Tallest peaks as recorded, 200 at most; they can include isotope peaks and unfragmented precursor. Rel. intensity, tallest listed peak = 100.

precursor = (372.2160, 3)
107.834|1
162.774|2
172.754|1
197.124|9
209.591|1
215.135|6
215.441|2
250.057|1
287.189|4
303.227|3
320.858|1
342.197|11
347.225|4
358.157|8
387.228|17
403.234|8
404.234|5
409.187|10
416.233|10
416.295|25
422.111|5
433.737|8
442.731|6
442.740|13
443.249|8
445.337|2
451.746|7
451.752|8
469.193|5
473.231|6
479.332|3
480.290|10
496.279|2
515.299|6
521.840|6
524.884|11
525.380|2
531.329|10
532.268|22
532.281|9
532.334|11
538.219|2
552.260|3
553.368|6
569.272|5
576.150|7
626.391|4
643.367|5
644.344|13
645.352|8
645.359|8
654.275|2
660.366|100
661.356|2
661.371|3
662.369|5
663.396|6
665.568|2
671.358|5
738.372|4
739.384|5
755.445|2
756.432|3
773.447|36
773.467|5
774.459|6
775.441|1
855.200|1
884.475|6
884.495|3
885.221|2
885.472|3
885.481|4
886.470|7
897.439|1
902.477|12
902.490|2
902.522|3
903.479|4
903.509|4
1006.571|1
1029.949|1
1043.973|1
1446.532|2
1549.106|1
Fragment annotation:
416.295	y3 +IRK
531.329	y4 +D
660.366	y5 +E
773.447	y6 +I
387.228	y6^2
902.490	y7 +E
451.752	y7^2
342.197	b3 +IVE
755.445	y6-H2O
756.432	y6-NH3
884.475	y7-H2O
442.740	y7-H2O^2
358.157	int. IED
661.371	y5 M+1
885.472	y7-H2O M+1
Possible peptides:
1. IVEIEDIRK - 0.90
Molecular formula: C49H87N13O16 | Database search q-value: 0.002 | Protein's organism: Candidatus Lokiarchaeum | Stretches of unproven order: I1-V2, I7-K9

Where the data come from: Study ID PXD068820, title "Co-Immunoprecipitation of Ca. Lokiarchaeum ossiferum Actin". Organism of origin: Candidatus Lokiarchaeum ossiferum. Sample conditions: material: formaldehyde-crosslinked cell lysate; treatment: anti-Lokiactin antibody pull-down; extract: immunoprecipitation, on-bead digest. Proteins were proteolysed with trypsin. Acquisition instrument: timsTOF HT.